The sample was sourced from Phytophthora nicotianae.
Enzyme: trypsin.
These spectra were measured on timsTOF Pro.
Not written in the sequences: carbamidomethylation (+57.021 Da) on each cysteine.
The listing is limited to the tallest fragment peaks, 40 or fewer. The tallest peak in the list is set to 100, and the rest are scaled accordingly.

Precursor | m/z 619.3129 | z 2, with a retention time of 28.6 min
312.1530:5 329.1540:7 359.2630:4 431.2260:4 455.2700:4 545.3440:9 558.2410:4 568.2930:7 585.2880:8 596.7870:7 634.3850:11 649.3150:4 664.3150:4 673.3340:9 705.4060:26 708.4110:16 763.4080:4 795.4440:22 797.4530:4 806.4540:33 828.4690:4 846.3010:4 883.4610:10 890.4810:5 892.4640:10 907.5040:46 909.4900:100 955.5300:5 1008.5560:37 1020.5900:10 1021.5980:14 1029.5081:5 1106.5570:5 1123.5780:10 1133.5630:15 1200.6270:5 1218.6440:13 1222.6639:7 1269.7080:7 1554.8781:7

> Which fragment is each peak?
359.2630 = y3; 545.3440 = y4; 708.4110 = y5; 795.4440 = y6; 892.4640 = y7-NH3; 909.4900 = y7; 1008.5560 = y8; 1106.5570 = y9-NH3; 1123.5780 = y9

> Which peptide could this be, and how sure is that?
NDVNSYWLVK (confidence 0.99)

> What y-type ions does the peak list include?
y3, y4, y5, y6, y7, y8 and y9.